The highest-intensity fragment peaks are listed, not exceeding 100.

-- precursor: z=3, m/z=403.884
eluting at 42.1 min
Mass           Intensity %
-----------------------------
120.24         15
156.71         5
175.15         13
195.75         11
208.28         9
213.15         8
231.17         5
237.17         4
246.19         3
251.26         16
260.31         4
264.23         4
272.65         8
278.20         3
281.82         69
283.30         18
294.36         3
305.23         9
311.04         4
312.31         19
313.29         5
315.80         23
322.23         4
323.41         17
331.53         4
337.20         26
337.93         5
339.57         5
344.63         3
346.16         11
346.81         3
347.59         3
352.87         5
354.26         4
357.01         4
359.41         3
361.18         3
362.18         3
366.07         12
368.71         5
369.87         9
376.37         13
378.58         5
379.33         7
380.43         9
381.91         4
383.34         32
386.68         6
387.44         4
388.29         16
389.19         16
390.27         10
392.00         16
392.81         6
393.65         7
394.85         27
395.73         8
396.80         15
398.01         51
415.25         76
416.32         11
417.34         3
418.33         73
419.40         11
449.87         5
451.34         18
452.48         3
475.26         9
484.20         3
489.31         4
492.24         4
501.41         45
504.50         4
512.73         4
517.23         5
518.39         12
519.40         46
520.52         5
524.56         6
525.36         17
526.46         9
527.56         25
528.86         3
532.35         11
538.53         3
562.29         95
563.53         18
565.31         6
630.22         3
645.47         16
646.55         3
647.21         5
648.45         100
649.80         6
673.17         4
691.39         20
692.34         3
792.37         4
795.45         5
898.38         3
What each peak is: 175.15 -> y1+ +R; 312.31 -> y2+ +H; 415.25 -> y3+ +C; 208.28 -> y3++; 562.29 -> y4+ +F; 281.82 -> y4++; 691.39 -> y5+ +E; 346.16 -> y5++; 792.37 -> y6+ +T; 396.80 -> y6++; 418.33 -> b1+ +[+304.2071]-I; 519.40 -> b2+ +T; 648.45 -> b3+ +E; 795.45 -> b4+ +F; 518.39 -> b6++ +CH; 501.41 -> b2-H2O+; 398.01 -> parent-H2O+++; 120.24 -> imm. F; 416.32 -> y3+ isotope; 419.40 -> b1+ isotope; 520.52 -> b2+ isotope; 692.34 -> y5+ isotope
Call: [+304.2071]-ITEFCHR (very strong)
Modifications: a TMTpro tag on the N-terminus
Formula: C47[13C]7H85N13[15N]2O14S
Calculated mass: 1208.6297 Da
Intensity explained: 53%
Protein match: Protein disulfide-isomerase (P4hb, P09103)
Location: 341-347
Neutral mass: 1208.630 Da
Order taken from the database: none

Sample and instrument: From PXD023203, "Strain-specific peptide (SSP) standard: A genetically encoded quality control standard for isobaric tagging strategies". Biological source: Mus musculus. Experimental condition: material: liver; mixed channels: liver from 8 mouse strains (129S1/SvImJ, A/J, C57BL/6J, CAST/EiJ, NOD/ShiLtJ, NZO/HlLtJ, PWK/PhJ, WSB/EiJ). Digestion of the proteins employed trypsin. Acquisition: CID on Orbitrap Eclipse. Fragment m/z values are accurate only to about 0.5.